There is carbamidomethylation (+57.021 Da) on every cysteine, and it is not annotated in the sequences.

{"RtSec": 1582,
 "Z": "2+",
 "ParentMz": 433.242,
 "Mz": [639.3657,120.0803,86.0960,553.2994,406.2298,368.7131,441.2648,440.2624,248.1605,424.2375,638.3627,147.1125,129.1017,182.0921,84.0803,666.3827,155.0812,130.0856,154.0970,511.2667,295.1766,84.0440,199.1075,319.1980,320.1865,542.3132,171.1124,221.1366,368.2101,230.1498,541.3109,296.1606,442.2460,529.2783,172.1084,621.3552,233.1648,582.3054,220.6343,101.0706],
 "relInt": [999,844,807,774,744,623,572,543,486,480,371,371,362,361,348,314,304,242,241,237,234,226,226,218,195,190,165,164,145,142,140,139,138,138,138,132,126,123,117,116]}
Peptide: QALFSATK
Estimated confidence: 99%
Next best: none in contention
Modified residues: none
Formula: C39H64N10O12
Intensity explained: 58%
Bonds covered: 6 of 7
Precursor neutral mass: 864.469 Da
Peak labels: y1 (147.11), y2 (248.16), y3 (319.20), y4 (406.23), y5 (553.30), y6 (666.38), y1-H2O (129.10), y1-NH3 (130.09), y2-H2O (230.15), b2-H2O (182.09), b3-H2O (295.18), b3-NH3 (296.16), b4-H2O (442.25), b5-H2O (529.28), a1 (101.07), a2 (172.11), precursor-H2O++ (424.24), Imm-Q-NH3 (84.04), Imm-K-NH3 (84.08), Imm-L/I (86.10), Imm-F (120.08)

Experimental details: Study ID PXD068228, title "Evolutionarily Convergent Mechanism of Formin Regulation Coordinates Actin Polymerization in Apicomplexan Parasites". Sample source (organism): Toxoplasma gondii ME49. Digest: trypsin. The instrument in this experiment was Orbitrap Eclipse.